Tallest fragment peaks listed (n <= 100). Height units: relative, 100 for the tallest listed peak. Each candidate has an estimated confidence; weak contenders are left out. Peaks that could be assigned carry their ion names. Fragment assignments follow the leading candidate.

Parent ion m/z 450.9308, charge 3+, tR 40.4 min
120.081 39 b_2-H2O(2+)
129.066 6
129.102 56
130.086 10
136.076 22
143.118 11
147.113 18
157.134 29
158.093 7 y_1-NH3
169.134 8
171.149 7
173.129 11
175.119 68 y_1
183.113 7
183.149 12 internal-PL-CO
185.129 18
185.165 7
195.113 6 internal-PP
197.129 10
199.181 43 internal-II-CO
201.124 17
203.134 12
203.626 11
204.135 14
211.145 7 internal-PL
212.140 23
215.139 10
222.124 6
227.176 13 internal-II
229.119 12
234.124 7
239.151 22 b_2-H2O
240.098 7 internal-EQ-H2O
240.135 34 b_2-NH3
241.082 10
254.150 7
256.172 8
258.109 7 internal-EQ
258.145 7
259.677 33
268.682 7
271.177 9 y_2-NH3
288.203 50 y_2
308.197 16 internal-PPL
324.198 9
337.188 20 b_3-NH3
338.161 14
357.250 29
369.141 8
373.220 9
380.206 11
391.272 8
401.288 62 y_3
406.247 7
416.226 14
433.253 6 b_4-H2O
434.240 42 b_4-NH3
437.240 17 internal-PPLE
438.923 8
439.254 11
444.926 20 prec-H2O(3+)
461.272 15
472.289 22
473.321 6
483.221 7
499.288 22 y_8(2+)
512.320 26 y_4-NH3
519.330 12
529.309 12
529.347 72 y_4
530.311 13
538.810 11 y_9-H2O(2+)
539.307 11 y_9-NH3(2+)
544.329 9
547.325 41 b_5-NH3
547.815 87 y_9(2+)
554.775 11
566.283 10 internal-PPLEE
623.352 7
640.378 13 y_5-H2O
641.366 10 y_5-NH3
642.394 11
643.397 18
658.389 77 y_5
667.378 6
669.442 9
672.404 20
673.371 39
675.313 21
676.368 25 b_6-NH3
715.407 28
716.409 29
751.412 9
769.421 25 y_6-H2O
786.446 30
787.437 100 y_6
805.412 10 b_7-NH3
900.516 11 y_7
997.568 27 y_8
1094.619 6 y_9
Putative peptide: QKPPLEEQIIR
Confidence: 99%
Modified residues: none; Theoretical neutral mass: 1349.7667 Da; Precursor error: +2.9 ppm; Bond coverage: 9 of 10; Protein match: Kinectin 1 (Ktn1, A0A8C2MDD5); Position in protein: 121-131; Taxon: Cricetulus griseus; Order not fixed by the main ion series: Q1-K2

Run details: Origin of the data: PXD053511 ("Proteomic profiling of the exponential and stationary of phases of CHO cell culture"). In terms of species, the sample is from Cricetulus griseus. Experimental condition: strain: CHO-K1GS (non-antibody producing); material: cell pellet; medium: CD FortiCHO with 4 mM L-glutamine; treatment: cycloheximide before harvest; dose: 100 µg/ml for 5 min; time: 96 h (exponential phase). Enzyme used for proteolysis: trypsin. How were the spectra acquired? On Orbitrap Eclipse, using HCD.